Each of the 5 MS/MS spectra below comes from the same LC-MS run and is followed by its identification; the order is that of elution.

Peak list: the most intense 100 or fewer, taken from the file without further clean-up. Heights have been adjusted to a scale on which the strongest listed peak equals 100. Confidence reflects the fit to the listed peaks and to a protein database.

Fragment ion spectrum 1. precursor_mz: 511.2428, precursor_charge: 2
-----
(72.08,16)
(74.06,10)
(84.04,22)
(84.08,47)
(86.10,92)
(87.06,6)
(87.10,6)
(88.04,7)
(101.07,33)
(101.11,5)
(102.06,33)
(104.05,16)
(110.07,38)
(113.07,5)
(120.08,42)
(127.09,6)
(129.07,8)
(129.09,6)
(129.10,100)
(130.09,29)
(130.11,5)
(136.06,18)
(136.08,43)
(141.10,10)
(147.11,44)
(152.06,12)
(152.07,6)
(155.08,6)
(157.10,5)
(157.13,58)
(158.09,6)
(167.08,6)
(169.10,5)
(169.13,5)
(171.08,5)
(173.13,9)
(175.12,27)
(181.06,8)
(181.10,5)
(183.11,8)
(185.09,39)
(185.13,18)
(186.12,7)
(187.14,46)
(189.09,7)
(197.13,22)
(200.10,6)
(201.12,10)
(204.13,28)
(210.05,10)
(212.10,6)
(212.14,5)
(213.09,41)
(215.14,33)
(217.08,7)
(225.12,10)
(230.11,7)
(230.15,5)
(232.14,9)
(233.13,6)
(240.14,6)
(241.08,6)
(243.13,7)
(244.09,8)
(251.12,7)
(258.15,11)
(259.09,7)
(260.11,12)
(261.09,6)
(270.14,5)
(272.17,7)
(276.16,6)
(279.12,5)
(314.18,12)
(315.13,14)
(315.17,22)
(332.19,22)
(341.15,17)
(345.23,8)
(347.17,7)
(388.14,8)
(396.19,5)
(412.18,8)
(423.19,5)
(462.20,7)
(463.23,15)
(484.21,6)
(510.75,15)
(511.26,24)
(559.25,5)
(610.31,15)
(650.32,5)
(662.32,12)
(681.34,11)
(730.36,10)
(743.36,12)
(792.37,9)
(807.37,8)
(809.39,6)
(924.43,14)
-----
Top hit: PDQAFMQGK
P(correct): 99%
Source protein: Non-specific lipid-transfer protein-like 1 (nlt-1, Q23655)
Assignments: 147.11 y_1, 204.13 y_2, 332.19 y_3, 463.23 y_4, 610.31 y_5, 681.34 y_6, 809.39 y_7, 924.43 y_8, 213.09 b_2, 341.15 b_3, 412.18 b_4, 559.25 b_5, 129.10 y_1-H2O, 130.09 y_1-NH3, 186.12 y_2-H2O, 314.18 y_3-H2O, 315.17 y_3-NH3, 792.37 y_7-NH3, 185.09 a_2, 315.13 DQA internal, 347.17 QAF internal, 462.20 DQAF internal, 84.04 immonium Q-NH3, 84.08 immonium K-NH3, 88.04 immonium D, 101.07 immonium Q, 101.11 immonium K, 104.05 immonium M, 120.08 immonium F, 130.11 y_1-H2O 13C

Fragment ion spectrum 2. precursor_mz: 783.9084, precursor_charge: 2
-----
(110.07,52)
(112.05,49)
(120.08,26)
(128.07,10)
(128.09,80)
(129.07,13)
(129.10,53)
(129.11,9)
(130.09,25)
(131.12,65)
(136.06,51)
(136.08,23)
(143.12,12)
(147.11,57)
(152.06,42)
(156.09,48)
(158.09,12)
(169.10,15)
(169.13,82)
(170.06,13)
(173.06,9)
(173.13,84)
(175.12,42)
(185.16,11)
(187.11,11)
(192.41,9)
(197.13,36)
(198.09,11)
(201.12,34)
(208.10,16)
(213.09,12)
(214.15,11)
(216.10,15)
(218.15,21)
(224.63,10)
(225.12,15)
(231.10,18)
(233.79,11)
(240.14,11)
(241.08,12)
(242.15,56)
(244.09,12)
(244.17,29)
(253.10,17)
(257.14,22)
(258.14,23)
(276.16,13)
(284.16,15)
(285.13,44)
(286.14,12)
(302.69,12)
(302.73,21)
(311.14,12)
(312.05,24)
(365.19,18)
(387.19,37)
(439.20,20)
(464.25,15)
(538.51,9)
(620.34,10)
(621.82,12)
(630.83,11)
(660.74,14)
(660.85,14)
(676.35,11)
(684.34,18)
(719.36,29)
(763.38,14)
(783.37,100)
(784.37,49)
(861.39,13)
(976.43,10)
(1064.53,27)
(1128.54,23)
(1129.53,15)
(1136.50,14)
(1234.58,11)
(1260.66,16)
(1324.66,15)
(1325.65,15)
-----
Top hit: LQPVSQTQGYVM[+15.9949]AK at M+1
P(correct): 99%
Source protein: Ras-related protein ced-10 (ced-10, Q03206)
Assignments: 147.11 y_1, 218.15 y_2, 365.19 y_3, 684.34 y_6, 1128.54 y_10, 1324.66 y_12, 242.15 b_2, 129.10 y_1-H2O, 130.09 y_1-NH3, 201.12 y_2-NH3, 620.34 y_6-CH4SO, 1064.53 y_10-CH4SO, 1260.66 y_12-CH4SO, 225.12 b_2-NH3, 214.15 a_2, 136.08 immonium Y, 1129.53 y_10 13C, 1325.65 y_12 13C

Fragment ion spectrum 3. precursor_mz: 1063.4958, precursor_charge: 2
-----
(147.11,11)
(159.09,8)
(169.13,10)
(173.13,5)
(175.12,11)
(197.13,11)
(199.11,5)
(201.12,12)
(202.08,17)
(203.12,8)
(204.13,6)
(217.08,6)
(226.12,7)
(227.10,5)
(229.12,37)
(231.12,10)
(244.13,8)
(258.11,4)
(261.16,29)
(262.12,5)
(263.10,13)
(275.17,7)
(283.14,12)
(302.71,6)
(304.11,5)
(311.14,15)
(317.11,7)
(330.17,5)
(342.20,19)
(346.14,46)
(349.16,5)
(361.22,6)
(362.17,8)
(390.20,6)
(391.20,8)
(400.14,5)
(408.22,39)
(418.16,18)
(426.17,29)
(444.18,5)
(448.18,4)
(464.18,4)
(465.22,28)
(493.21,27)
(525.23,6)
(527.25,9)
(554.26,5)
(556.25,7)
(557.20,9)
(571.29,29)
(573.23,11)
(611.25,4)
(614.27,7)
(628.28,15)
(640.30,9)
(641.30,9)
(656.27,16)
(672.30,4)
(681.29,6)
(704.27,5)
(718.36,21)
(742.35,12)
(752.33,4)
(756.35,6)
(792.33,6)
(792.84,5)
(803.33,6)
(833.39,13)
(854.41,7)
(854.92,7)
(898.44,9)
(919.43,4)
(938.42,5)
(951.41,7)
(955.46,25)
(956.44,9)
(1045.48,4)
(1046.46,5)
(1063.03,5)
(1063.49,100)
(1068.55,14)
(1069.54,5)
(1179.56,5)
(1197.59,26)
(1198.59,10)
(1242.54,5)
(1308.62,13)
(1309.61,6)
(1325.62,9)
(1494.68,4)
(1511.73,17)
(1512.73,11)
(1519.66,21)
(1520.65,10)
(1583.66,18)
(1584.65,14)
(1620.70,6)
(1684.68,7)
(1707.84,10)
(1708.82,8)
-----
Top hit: NSDTPVWQEIGGVTNHDAGK at M+1
P(correct): 90%
Source protein: Fibronectin type-III domain-containing protein (let-805, Q9UB28)
Assignments: 147.11 y_1, 204.13 y_2, 275.17 y_3, 390.20 y_4, 527.25 y_5, 742.35 y_7, 898.44 y_9, 955.46 y_10, 1068.55 y_11, 1197.59 y_12, 1325.62 y_13, 1511.73 y_14, 1707.84 y_16, 854.41 y_16^2, 202.08 b_2, 317.11 b_3, 418.16 b_4, 614.27 b_6, 938.42 y_10-NH3, 1179.56 y_12-H2O, 1308.62 y_13-NH3, 1494.68 y_14-NH3, 400.14 b_4-H2O, 304.11 SDT internal, 444.18 WQE internal, 159.09 immonium W, 854.92 y_16^2 13C, 1198.59 y_12 13C, 1512.73 y_14 13C

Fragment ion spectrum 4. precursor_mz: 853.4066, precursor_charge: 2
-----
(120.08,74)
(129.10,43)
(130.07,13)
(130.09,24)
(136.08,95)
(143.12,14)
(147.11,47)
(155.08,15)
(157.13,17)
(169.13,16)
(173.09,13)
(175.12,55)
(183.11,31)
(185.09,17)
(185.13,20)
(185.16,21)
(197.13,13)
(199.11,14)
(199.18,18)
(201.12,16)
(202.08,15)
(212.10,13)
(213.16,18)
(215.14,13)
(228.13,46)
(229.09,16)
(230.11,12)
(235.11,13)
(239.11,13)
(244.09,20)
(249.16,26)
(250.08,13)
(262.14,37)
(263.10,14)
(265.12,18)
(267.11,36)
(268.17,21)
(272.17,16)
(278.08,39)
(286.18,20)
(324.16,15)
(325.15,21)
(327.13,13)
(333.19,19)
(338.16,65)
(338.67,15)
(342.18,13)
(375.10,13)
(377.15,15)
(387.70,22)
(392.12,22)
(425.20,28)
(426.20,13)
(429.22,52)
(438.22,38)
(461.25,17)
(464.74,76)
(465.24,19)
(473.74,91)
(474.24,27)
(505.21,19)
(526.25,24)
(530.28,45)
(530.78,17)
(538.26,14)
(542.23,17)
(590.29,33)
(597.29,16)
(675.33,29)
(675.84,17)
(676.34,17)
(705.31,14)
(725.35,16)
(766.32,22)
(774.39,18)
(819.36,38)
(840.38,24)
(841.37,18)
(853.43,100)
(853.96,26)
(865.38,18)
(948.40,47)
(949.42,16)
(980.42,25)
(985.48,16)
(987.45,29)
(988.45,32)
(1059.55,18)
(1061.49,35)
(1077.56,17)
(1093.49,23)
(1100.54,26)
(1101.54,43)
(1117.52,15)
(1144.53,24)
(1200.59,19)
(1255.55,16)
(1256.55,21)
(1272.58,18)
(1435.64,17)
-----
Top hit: AITYYLDVSNEC[+57.0215]TR at M+1
P(correct): 90%
Source protein: E3 ubiquitin-protein ligase hecd-1 (hecd-1, V6CLA2)
Assignments: 175.12 y_1, 766.32 y_6, 865.38 y_7, 980.42 y_8, 1093.49 y_9, 1256.55 y_10, 185.13 b_2, 286.18 b_3, 268.17 b_3-H2O, 157.13 a_2, 136.08 immonium Y

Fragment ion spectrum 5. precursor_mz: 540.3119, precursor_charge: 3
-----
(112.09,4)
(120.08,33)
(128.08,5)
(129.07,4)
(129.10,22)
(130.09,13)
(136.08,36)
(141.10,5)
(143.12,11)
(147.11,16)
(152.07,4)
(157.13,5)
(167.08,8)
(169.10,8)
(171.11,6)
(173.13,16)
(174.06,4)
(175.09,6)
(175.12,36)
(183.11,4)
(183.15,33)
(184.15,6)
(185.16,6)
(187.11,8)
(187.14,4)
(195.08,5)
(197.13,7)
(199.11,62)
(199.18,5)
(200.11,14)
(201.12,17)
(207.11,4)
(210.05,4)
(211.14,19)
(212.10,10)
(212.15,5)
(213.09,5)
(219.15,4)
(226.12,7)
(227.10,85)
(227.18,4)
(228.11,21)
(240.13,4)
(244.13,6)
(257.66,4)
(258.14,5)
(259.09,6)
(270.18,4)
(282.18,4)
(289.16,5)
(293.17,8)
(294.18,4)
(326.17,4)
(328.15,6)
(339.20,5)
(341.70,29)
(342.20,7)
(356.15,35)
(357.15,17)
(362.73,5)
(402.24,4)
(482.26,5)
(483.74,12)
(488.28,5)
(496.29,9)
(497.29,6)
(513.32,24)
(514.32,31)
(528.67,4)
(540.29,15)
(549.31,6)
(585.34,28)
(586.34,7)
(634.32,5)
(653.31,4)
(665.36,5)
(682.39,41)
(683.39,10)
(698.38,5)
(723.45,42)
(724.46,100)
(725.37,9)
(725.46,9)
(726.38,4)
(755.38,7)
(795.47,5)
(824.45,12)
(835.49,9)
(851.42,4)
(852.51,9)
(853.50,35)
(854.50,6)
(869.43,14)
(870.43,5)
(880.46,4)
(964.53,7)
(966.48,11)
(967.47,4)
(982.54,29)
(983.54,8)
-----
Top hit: KDPLN[+0.9840]GVVLPPALER
P(correct): 95%
Source protein: ATPase family AAA domain-containing protein 3 (atad-3, Q20748)
Assignments: 175.12 y_1, 488.28 y_4, 585.34 y_5, 293.17 y_5^2, 682.39 y_6, 341.70 y_6^2, 795.47 y_7, 244.13 b_2, 824.45 b_8, 665.36 y_6-NH3, 226.12 b_2-H2O, 227.10 b_2-NH3, 282.18 PAL internal, 326.17 DPL internal, 482.26 PLN[+0.9840]GV internal, 112.09 immonium R-NH3, 228.11 b_2-NH3 13C, 342.20 y_6^2 13C, 586.34 y_5 13C, 683.39 y_6 13C

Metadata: Species listed for the study: Caenorhabditis elegans and Homo sapiens. The study examines how metazoan cells clear proteins made by stop codon readthrough into the 3′UTR, involving the BAG6 chaperone complex and the ribosome collision sensor GCN1. Proteomics covers affinity pull-downs (GFP-Trap interactome and mRNA pull-down of a YFP reporter) from C. elegans and samples from human HEK293 cells. Digest: trypsin. MS/MS on Q Exactive HF, fragmentation by HCD.